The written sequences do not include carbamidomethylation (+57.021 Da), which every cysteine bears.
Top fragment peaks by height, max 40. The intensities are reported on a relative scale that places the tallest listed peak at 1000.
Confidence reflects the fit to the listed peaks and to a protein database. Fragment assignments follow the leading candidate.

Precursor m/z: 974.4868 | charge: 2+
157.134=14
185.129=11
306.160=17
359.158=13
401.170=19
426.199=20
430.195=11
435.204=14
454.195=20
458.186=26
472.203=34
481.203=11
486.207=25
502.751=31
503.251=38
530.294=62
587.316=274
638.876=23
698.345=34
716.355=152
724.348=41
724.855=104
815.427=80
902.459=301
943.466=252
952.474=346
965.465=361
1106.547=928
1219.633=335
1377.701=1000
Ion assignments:
157.134,a2
185.129,b2
401.170,int IGDD
454.195,b5-H2O
472.203,b5
530.294,y5
587.316,y6
698.345,y7-H2O
716.355,y7
815.427,y8
902.459,y9
1106.547,y11
1219.633,y12
1377.701,y14
Rank 1: AIGDDVGTLGFSVEGPSQAK [confident]
Modified residues: none; Formula: C84H134N22O31; Monoisotopic mass: 1946.9585 Da; Mass error: +0.3 ppm; Matched intensity: 71%; Cleavages seen: 10 of 19; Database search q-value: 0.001; Organism: Homo sapiens; Cleavage: one end was not made by the enzyme; Order not shown by the fragments: A1-I2, G3-D5, G7-T8, G10-F11, P16-K20

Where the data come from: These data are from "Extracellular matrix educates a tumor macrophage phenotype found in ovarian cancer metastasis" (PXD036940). The sample under study is from Homo sapiens. The digesting enzyme was trypsin. What were the spectra measured on? Q Exactive.